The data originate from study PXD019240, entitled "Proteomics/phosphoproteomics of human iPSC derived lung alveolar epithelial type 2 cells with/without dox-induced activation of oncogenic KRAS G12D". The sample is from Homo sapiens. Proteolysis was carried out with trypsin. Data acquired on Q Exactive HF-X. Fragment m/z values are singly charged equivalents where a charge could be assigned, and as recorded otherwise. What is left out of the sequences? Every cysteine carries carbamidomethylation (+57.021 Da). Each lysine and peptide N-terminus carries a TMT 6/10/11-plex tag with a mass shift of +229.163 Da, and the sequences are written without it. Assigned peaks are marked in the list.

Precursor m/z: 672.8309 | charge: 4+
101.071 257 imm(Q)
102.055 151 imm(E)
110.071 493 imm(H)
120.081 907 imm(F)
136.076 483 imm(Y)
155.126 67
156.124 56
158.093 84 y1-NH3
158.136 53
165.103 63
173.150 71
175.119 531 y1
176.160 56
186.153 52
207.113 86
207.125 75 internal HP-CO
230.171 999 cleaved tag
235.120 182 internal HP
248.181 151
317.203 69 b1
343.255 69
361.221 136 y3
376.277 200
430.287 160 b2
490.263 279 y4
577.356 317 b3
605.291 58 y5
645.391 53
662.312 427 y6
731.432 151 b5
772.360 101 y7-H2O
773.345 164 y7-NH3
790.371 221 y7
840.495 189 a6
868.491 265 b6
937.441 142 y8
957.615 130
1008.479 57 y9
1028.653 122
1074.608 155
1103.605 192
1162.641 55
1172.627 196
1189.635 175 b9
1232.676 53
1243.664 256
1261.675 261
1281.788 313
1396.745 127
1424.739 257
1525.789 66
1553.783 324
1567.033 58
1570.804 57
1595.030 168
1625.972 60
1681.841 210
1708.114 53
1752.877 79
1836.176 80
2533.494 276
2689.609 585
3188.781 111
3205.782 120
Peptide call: SLFPGHPHSAYEQAFQGDESVR
Probability: 99%
Monoisotopic mass: 2687.2931 Da
Mass error: +0.5 ppm
Intensity explained: 57%
Protein: Prolow-density lipoprotein receptor-related protein 1 (LRP1, Q07954)
Organism: Homo sapiens